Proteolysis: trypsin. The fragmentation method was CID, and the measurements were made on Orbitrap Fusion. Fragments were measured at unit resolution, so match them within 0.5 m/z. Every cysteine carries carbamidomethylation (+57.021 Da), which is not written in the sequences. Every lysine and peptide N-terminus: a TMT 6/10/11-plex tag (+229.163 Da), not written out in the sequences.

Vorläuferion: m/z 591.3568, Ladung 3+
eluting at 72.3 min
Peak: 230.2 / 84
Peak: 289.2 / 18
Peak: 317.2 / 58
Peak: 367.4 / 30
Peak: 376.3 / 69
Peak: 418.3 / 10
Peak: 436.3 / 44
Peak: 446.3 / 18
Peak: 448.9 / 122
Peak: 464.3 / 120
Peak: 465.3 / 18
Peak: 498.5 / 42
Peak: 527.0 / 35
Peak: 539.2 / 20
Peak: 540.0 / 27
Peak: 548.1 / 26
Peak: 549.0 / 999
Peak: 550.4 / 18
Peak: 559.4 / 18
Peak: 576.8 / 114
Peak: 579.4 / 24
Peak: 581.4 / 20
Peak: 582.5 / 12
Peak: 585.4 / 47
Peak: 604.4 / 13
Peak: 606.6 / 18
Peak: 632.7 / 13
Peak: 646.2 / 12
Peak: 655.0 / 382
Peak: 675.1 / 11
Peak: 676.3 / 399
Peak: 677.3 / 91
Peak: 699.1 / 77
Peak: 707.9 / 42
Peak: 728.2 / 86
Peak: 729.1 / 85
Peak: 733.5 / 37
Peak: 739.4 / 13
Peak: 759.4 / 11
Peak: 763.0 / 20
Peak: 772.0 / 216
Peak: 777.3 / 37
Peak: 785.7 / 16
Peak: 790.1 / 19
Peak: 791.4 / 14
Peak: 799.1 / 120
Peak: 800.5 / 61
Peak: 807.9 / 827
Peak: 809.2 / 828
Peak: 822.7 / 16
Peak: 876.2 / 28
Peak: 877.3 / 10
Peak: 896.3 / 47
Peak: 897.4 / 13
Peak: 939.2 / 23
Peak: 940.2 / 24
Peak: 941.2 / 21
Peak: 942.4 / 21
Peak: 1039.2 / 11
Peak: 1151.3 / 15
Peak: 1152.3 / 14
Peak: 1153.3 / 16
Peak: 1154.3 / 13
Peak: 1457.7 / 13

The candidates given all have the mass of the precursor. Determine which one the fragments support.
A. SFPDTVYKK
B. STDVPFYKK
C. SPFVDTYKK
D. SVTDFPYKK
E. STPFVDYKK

Choose A, SFPDTVYKK.

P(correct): 99%
Peak identities: 376.3 y1+ | 733.5 y2+ | 367.4 y2++ | 448.9 y3++ | 498.5 y4++ | 549.0 y5++ | 655.0 y7++ | 728.2 y8++ | 317.2 b1+ | 464.3 b2+ | 676.3 b4+ | 777.3 b5+ | 699.1 b8++ | 540.0 y5-H2O++ | 436.3 a2+ | 585.4 parent-H2O+++ | 465.3 b2+ M+1 | 677.3 b4+ M+1